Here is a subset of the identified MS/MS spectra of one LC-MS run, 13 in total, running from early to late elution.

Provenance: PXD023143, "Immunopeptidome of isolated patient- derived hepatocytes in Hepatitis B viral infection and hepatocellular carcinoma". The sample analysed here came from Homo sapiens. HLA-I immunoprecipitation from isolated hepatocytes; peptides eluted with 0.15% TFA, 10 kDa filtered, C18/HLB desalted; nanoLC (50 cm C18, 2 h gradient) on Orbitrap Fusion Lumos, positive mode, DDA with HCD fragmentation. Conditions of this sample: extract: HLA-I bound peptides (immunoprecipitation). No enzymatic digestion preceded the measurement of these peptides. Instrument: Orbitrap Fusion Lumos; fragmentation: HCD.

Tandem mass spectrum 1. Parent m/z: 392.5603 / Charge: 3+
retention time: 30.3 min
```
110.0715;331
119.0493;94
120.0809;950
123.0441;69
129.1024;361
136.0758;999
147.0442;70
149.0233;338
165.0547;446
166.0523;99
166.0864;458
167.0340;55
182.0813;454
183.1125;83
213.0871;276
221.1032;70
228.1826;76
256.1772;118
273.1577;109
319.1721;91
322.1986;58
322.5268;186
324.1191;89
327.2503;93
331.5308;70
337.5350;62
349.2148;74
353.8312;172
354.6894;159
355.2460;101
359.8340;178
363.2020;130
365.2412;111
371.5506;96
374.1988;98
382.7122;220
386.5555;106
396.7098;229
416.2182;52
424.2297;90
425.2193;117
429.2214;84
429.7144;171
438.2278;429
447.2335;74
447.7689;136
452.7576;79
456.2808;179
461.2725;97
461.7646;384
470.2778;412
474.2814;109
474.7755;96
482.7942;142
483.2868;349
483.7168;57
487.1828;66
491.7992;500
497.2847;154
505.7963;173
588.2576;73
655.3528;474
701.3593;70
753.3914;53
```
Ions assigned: 166.0864 = y1 +F; 349.2148 = b5(2+); 470.2778 = b7(2+) +LE; 505.7963 = b8(2+) +A; 461.2725 = b7-H2O(2+); 461.7646 = b7-NH3(2+); 497.2847 = b8-NH3(2+); 386.5555 = parent-H2O(3+); 120.0809 = immonium F
Best match: QQRKRLEAF
Reliability: 90%
Protein: Dual specificity mitogen-activated protein kinase kinase 1 (MAP2K1, Q02750)
Measured neutral mass: 1174.659 Da

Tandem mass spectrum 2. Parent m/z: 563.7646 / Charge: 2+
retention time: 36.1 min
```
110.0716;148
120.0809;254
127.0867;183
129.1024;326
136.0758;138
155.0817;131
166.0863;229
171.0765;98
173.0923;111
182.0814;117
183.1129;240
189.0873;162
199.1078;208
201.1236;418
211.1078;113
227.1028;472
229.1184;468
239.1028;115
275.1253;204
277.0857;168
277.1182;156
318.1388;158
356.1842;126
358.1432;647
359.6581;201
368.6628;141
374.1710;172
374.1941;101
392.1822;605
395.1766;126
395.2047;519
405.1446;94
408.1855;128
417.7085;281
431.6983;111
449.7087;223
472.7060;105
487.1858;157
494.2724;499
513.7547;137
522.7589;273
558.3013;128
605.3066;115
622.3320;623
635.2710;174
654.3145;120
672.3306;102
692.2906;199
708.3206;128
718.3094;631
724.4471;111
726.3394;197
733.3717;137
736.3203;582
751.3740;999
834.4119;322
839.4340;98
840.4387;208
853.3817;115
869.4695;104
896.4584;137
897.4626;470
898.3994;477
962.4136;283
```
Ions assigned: 182.0814 = y1 +Y; 239.1028 = y2 +G; 395.2047 = y3 +R; 494.2724 = y4 +V; 622.3320 = y5 +Q; 751.3740 = y6 +E; 449.7087 = y7(2+) +M(ox); 229.1184 = b2 +EV; 605.3066 = y5-NH3; 834.4119 = y7-CH4SO; 417.7085 = y7-CH4SO(2+); 211.1078 = b2-H2O; 358.1432 = b3-H2O; 487.1858 = b4-H2O; 201.1236 = a2; 405.1446 = int. M(ox)EQ; 136.0758 = immonium Y
Best match: EVM(ox)EQVRGY
Reliability: 99%
Measured neutral mass: 1125.515 Da
Probably co-isolated: HHVNM(ox)TPEF (2+), giving 166.0863 = y1; 275.1253 = b2; 374.1941 = b3; 392.1822 = y3; 635.2710 = b5; 736.3203 = b6; 853.3817 = y7; 962.4136 = b8

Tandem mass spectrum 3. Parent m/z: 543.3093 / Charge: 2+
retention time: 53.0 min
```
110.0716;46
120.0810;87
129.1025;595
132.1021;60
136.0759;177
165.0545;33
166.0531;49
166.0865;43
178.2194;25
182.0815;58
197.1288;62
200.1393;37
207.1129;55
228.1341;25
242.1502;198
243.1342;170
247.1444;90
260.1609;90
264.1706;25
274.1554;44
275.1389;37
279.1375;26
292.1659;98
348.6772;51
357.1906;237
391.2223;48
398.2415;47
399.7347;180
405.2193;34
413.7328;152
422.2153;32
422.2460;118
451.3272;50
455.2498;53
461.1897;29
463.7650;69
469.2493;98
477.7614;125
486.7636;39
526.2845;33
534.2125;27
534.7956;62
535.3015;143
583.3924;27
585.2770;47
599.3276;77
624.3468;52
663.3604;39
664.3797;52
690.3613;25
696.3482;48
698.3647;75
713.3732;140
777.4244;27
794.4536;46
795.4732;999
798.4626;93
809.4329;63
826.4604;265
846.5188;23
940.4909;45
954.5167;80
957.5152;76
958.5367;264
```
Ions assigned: 132.1021 = y1 +I; 260.1609 = y2 +Q; 624.3468 = y5 +HNI; 794.4536 = y7 +GL; 957.5152 = y8 +Y; 292.1659 = b2 +KY; 599.3276 = b5 +GLH; 713.3732 = b6 +N; 357.1906 = b6(2+); 826.4604 = b7 +I; 413.7328 = b7(2+); 954.5167 = b8 +Q; 477.7614 = b8(2+); 242.1502 = y2-H2O; 243.1342 = y2-NH3; 777.4244 = y7-NH3; 940.4909 = y8-NH3; 274.1554 = b2-H2O; 275.1389 = b2-NH3; 696.3482 = b6-NH3; 348.6772 = b6-NH3(2+); 809.4329 = b7-NH3; 405.2193 = b7-NH3(2+); 469.2493 = b8-NH3(2+); 264.1706 = a2; 798.4626 = a7; 534.7956 = parent-NH3(2+); 422.2153 = int. GLHN; 110.0716 = immonium H; 136.0759 = immonium Y
Best match: KYGLHNIQI
Reliability: 99%
Protein: Cholesteryl ester transfer protein (CETP, P11597)
Measured neutral mass: 1084.604 Da

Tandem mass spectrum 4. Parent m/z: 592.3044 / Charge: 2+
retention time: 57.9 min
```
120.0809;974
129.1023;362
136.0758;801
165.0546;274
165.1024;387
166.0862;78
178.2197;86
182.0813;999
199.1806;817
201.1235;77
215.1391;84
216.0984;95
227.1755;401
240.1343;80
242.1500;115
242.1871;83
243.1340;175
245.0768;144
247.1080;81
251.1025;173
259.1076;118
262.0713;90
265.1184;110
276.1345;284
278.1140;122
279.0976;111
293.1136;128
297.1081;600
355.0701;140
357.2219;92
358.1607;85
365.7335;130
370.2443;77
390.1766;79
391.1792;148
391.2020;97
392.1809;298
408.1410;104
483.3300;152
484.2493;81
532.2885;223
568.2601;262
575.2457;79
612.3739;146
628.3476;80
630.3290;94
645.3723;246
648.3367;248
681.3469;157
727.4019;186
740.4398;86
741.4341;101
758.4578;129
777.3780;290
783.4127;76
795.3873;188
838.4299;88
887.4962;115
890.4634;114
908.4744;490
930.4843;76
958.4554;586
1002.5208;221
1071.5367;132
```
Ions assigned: 182.0813 = y1 +Y; 297.1081 = y2 +D; 908.4744 = y7; 276.1345 = b2 +FQ; 532.2885 = b4 +KQ; 645.3723 = b5 +L; 758.4578 = b6 +L; 887.4962 = b7 +E; 1002.5208 = b8 +D; 279.0976 = y2-H2O; 408.1410 = y3-H2O; 890.4634 = y7-H2O; 259.1076 = b2-NH3; 628.3476 = b5-NH3; 740.4398 = b6-H2O; 741.4341 = b6-NH3; 199.1806 = int. LL-CO; 215.1391 = int. LE-CO; 227.1755 = int. LL; 242.1500 = int. QL; 243.1340 = int. LE; 245.0768 = int. ED; 358.1607 = int. LED; 370.2443 = int. KQL; 483.3300 = int. KQLL; 120.0809 = immonium F; 136.0758 = immonium Y
Best match: FQKQLLEDY
Reliability: 99%
Protein: Nuclear pore complex protein Nup93 (NUP93, Q8N1F7)
Measured neutral mass: 1182.594 Da

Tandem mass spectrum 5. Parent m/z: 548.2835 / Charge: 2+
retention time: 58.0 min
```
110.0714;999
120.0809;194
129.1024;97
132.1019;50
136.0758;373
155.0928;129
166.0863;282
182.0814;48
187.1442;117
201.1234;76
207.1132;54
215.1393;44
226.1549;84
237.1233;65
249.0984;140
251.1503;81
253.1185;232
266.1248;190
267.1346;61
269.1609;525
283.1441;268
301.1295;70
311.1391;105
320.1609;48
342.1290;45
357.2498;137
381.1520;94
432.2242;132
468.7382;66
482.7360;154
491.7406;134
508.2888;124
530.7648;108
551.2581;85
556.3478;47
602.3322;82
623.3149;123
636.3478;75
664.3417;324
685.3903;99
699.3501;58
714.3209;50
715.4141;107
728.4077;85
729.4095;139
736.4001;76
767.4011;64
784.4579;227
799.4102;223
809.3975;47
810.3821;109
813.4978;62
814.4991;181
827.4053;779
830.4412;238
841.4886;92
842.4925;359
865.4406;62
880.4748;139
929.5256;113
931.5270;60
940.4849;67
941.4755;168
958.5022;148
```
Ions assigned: 132.1019 = y1 +L; 269.1609 = y2 +H; 432.2242 = y3 +Y; 602.3322 = y5 +GL; 715.4141 = y6 +L; 830.4412 = y7 +D; 958.5022 = y8 +Q; 266.1248 = b2 +HQ; 381.1520 = b3 +D; 551.2581 = b5 +LG; 664.3417 = b6 +L; 827.4053 = b7 +Y; 482.7360 = b8(2+) +H; 251.1503 = y2-H2O; 940.4849 = y8-H2O; 941.4755 = y8-NH3; 249.0984 = b2-NH3; 809.3975 = b7-H2O; 810.3821 = b7-NH3; 636.3478 = a6; 799.4102 = a7; 301.1295 = int. YH; 110.0714 = immonium H; 136.0758 = immonium Y
Best match: HQDLGLYHL
Reliability: 99%
Protein: Baculoviral IAP repeat-containing protein 1 (NAIP, Q13075)
Measured neutral mass: 1094.552 Da

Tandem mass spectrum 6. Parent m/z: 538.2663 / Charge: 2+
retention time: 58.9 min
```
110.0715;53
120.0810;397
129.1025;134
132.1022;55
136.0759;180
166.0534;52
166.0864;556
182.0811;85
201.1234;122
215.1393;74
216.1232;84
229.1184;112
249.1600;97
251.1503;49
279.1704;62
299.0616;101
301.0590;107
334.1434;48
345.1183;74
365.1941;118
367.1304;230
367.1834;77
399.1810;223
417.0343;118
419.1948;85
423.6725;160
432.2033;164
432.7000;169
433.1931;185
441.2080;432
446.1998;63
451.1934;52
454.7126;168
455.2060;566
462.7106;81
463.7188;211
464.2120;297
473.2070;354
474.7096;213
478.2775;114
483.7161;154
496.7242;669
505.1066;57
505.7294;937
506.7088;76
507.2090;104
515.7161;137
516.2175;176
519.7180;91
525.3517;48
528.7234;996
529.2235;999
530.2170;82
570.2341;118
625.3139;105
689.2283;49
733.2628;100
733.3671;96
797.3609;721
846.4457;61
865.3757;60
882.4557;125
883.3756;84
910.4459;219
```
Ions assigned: 166.0864 = y1 +F; 279.1704 = y2 +I; 365.1941 = b3 +VQH; 478.2775 = b4 +I; 625.3139 = b5 +M(ox); 797.3609 = b7 +GD; 399.1810 = b7(2+); 910.4459 = b8 +I; 733.3671 = b7-CH4SO; 846.4457 = b8-CH4SO; 882.4557 = a8; 455.2060 = int. HIM(ox)G; 110.0715 = immonium H; 120.0810 = immonium F
Best match: VQHIM(ox)GDIF
Reliability: 99%
Protein: Urocanate hydratase (UROC1, Q96N76)
Measured neutral mass: 1074.518 Da

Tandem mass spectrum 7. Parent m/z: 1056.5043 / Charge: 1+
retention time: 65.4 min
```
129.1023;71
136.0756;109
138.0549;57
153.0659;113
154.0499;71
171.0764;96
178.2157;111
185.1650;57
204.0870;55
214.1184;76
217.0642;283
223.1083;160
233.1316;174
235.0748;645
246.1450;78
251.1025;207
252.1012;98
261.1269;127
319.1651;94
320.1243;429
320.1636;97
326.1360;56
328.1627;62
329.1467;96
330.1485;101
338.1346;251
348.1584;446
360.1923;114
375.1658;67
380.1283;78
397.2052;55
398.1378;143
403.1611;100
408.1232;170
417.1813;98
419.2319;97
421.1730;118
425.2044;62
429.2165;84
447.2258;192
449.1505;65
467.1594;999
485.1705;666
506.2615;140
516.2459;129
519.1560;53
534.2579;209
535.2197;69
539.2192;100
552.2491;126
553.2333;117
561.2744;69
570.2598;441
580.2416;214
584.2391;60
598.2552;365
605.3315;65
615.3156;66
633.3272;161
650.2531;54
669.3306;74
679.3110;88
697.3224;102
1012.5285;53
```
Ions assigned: 246.1450 = y2 +NL; 360.1923 = y3 +N; 251.1025 = b2 +SY; 338.1346 = b3 +S; 485.1705 = b4 +M(ox); 598.2552 = b5 +I; 697.3224 = b6 +V; 421.1730 = b4-CH4SO; 467.1594 = b4-H2O; 534.2579 = b5-CH4SO; 580.2416 = b5-H2O; 633.3272 = b6-CH4SO; 679.3110 = b6-H2O; 223.1083 = a2; 570.2598 = a5; 669.3306 = a6; 328.1627 = int. VNN; 330.1485 = int. SM(ox)I-H2O; 348.1584 = int. SM(ox)I; 380.1283 = int. YSM(ox)-H2O; 398.1378 = int. YSM(ox); 447.2258 = int. SM(ox)IV; 136.0756 = immonium Y
Best match: SYSM(ox)IVNNL
Reliability: 99%
Protein: Calcyclin-binding protein (CACYBP, Q9HB71)
Measured neutral mass: 1055.497 Da

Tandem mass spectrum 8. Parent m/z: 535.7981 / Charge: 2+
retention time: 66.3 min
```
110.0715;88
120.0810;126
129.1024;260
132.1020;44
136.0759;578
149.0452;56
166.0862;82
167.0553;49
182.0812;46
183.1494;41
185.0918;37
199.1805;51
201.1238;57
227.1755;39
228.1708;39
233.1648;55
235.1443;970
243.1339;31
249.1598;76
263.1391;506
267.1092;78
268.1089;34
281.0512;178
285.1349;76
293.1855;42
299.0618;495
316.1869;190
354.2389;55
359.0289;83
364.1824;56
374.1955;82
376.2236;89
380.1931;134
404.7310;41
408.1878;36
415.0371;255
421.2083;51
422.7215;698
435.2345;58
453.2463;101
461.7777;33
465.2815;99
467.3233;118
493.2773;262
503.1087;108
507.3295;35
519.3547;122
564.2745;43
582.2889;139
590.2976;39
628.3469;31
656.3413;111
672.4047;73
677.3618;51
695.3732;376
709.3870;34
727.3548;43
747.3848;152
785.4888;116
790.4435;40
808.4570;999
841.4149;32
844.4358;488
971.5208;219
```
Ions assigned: 132.1020 = y1 +L; 316.1869 = y3 +PS; 453.2463 = y4 +H; 582.2889 = y5 +E; 695.3732 = y6 +I; 808.4570 = y7 +L; 404.7310 = y7(2+); 971.5208 = y8 +Y; 263.1391 = b2 +VY; 376.2236 = b3 +L; 201.1238 = y2-H2O; 435.2345 = y4-H2O; 564.2745 = y5-H2O; 677.3618 = y6-H2O; 790.4435 = y7-H2O; 235.1443 = a2; 185.0918 = int. PS; 199.1805 = int. LI-CO; 227.1755 = int. LI; 243.1339 = int. IE; 267.1092 = int. EH; 380.1931 = int. IEH; 493.2773 = int. LIEH; 110.0715 = immonium H; 136.0759 = immonium Y
Best match: VYLIEHPSL
Reliability: 99%
Protein: Aspartoacylase (ASPA, P45381)
Measured neutral mass: 1069.582 Da

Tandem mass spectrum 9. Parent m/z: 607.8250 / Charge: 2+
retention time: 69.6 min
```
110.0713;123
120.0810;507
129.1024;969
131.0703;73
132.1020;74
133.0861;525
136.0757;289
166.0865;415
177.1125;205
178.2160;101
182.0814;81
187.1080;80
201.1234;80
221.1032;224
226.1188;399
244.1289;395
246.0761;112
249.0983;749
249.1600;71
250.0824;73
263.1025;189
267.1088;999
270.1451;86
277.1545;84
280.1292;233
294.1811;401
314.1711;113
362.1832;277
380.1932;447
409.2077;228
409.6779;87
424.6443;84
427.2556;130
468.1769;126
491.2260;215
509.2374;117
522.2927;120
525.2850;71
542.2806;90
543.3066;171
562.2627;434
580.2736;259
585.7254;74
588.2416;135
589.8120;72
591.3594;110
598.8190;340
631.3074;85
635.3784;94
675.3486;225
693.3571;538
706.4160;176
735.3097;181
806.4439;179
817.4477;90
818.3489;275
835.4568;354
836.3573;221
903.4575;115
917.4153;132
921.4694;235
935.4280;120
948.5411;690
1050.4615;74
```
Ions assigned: 166.0865 = y1 +F; 294.1811 = y2 +K; 409.2077 = y3 +D; 522.2927 = y4 +L; 635.3784 = y5 +L; 706.4160 = y6 +A; 835.4568 = y7 +E; 948.5411 = y8 +I; 543.3066 = y9(2+) +H; 267.1088 = b2 +EH; 380.1932 = b3 +I; 509.2374 = b4 +E; 580.2736 = b5 +A; 693.3571 = b6 +L; 806.4439 = b7 +L; 921.4694 = b8 +D; 525.2850 = b9(2+) +K; 277.1545 = y2-NH3; 817.4477 = y7-H2O; 249.0983 = b2-H2O; 362.1832 = b3-H2O; 491.2260 = b4-H2O; 562.2627 = b5-H2O; 675.3486 = b6-H2O; 903.4575 = b8-H2O; 598.8190 = parent-H2O(2+); 244.1289 = int. DK; 314.1711 = int. IEA; 427.2556 = int. IEAL; 110.0713 = immonium H; 120.0810 = immonium F
Best match: EHIEALLDKF
Reliability: 99%
Protein: Serine/threonine-protein kinase B-raf (BRAF, P15056)
Measured neutral mass: 1213.635 Da
Probably co-isolated: YHSEAFTVNF (2+), giving 280.1292 = y2; 588.2416 = b5; 735.3097 = b6; 836.3573 = b7; 935.4280 = b8

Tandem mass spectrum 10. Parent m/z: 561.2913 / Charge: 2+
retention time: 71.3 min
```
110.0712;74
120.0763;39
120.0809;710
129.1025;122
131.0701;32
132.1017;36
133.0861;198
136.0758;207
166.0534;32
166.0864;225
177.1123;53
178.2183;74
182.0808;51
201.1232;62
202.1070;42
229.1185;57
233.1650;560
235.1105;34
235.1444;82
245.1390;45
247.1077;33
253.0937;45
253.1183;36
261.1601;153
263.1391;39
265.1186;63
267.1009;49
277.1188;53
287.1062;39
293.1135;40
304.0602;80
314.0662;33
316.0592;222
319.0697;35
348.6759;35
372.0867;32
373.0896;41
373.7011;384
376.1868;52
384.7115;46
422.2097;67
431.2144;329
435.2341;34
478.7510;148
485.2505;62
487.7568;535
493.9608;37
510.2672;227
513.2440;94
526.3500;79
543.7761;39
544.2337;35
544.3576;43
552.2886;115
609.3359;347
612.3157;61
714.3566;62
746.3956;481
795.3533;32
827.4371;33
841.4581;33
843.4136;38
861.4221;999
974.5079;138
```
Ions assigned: 166.0864 = y1 +F; 253.1183 = y2 +S; 510.2672 = y4 +RT; 609.3359 = y5 +V; 746.3956 = y6 +H; 373.7011 = y6(2+); 861.4221 = y7 +D; 431.2144 = y7(2+); 974.5079 = y8 +L; 487.7568 = y8(2+); 261.1601 = b2 +FL; 376.1868 = b3 +D; 513.2440 = b4 +H; 612.3157 = b5 +V; 384.7115 = b6(2+) +R; 435.2341 = b7(2+) +T; 478.7510 = b8(2+) +S; 235.1105 = y2-H2O; 843.4136 = y7-H2O; 422.2097 = y7-H2O(2+); 233.1650 = a2; 485.2505 = a4; 552.2886 = parent-H2O(2+); 201.1232 = int. LD-CO; 229.1185 = int. LD; 253.0937 = int. DH; 110.0712 = immonium H; 120.0809 = immonium F
Best match: FLDHVRTSF
Reliability: 99%
Protein: Unconventional myosin-Ic (MYO1C, O00159)
Measured neutral mass: 1120.568 Da

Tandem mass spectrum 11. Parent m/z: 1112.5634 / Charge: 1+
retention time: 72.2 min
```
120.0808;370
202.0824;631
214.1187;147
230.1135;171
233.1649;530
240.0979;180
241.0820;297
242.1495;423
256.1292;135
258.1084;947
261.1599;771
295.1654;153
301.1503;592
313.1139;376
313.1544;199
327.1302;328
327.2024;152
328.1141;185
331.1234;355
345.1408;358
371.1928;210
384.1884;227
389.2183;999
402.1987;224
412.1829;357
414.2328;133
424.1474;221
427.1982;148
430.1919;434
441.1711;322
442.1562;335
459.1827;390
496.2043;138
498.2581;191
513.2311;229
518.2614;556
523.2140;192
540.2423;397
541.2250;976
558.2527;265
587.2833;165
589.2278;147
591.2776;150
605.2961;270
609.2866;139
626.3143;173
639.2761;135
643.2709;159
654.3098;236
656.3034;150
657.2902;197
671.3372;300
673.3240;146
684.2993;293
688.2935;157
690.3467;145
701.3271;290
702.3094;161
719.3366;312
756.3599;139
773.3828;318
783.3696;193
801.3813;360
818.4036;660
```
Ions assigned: 295.1654 = y2 +LY; 261.1599 = b2 +FL; 389.2183 = b3 +Q; 518.2614 = b4 +E; 605.2961 = b5 +S; 719.3366 = b6 +N; 818.4036 = b7 +V; 587.2833 = b5-H2O; 701.3271 = b6-H2O; 702.3094 = b6-NH3; 801.3813 = b7-NH3; 233.1649 = a2; 301.1503 = int. SNV; 313.1139 = int. ESN-H2O; 327.1302 = int. QES-H2O; 327.2024 = int. NVL; 331.1234 = int. ESN; 345.1408 = int. QES; 371.1928 = int. LQE; 414.2328 = int. SNVL; 430.1919 = int. ESNV; 459.1827 = int. QESN; 120.0808 = immonium F
Best match: FLQESNVLY
Reliability: 99%
Protein: Signal transducer and activator of transcription 3 (STAT3, P40763)
Measured neutral mass: 1111.556 Da

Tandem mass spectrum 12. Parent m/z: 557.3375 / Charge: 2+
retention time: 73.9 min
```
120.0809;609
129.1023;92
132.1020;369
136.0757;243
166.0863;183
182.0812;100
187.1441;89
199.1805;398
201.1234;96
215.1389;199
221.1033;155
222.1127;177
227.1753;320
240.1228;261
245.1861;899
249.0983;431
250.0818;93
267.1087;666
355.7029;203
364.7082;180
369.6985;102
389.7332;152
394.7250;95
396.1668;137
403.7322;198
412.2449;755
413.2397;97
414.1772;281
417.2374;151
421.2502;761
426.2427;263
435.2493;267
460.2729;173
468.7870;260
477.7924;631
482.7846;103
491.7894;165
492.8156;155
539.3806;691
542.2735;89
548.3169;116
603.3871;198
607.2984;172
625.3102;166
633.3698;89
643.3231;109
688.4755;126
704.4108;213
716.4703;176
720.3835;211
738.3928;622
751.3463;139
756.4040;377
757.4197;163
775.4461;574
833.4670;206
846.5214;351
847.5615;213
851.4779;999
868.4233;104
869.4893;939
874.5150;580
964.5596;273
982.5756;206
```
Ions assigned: 132.1020 = y1 +L; 245.1861 = y2 +L; 847.5615 = y7; 492.8156 = y8(2+) +H; 267.1087 = b2 +EH; 414.1772 = b3 +F; 542.2735 = b4 +K; 643.3231 = b5 +T; 756.4040 = b6 +I; 869.4893 = b7 +L; 435.2493 = b7(2+); 982.5756 = b8 +L; 491.7894 = b8(2+); 227.1753 = y2-H2O; 249.0983 = b2-H2O; 396.1668 = b3-H2O; 625.3102 = b5-H2O; 738.3928 = b6-H2O; 369.6985 = b6-H2O(2+); 851.4779 = b7-H2O; 426.2427 = b7-H2O(2+); 964.5596 = b8-H2O; 482.7846 = b8-H2O(2+); 187.1441 = int. TI-CO; 215.1389 = int. TI; 120.0809 = immonium F
Best match: EHFKTILLL
Reliability: 99%
Measured neutral mass: 1112.660 Da

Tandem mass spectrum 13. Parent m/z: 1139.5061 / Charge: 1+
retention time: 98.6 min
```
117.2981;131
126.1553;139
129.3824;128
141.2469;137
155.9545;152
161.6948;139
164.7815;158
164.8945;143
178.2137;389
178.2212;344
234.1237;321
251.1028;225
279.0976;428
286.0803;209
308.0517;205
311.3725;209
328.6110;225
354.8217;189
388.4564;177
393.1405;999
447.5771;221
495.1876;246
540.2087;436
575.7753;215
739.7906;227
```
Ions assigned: 279.0976 = b2 +DY; 393.1405 = b3 +N; 540.2087 = b4 +F; 251.1028 = a2
Best match: DYNFVFTSF
Reliability: 90%
Protein: S-adenosylmethionine decarboxylase proenzyme (AMD1, P17707)
Measured neutral mass: 1138.499 Da